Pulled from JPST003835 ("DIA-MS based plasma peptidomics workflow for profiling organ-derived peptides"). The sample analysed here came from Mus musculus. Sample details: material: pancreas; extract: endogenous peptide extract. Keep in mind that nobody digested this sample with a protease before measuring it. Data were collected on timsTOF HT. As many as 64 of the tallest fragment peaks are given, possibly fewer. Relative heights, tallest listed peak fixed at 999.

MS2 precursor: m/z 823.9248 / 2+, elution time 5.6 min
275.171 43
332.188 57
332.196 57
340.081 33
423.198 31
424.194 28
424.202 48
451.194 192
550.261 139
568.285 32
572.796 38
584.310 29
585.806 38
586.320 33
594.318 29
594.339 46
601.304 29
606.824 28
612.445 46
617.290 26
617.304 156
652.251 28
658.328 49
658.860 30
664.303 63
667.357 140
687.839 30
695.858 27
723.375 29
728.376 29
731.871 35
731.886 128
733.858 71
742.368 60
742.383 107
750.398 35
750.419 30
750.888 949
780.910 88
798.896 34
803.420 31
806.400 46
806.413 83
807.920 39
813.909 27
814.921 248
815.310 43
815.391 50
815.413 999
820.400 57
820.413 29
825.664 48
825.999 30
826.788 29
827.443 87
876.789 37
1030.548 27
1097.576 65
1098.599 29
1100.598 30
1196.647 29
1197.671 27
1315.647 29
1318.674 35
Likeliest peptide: SPEHVNRPINGNGKQ (prob. 99%)
Calculated mass: 1645.8285 Da | Mass error: +4.0 ppm | Matched intensity: 69% | Bonds covered: 12 of 14 | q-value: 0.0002 | Observed mass: 1645.835 Da
Labelled peaks: 815.413 [prec-NH3^2], 750.888 [b14^2], 814.921 [prec-H2O^2], 451.194 [b4], 617.304 [y6], 667.357 [y12^2], 550.261 [b5], 731.886 [y13^2], 827.443 [y8], 1097.576 [y10], 664.303 [b6], 742.368 [b14-NH3^2], 332.196 [y3], 820.400 [b7], 658.328 [b12^2], 275.171 [y2], 572.796 [b10^2], 423.198 [a4], 1315.647 [b12], 601.304 [b11^2], 723.375 [y13-NH3^2], 1196.647 [y11], 1030.548 [b9]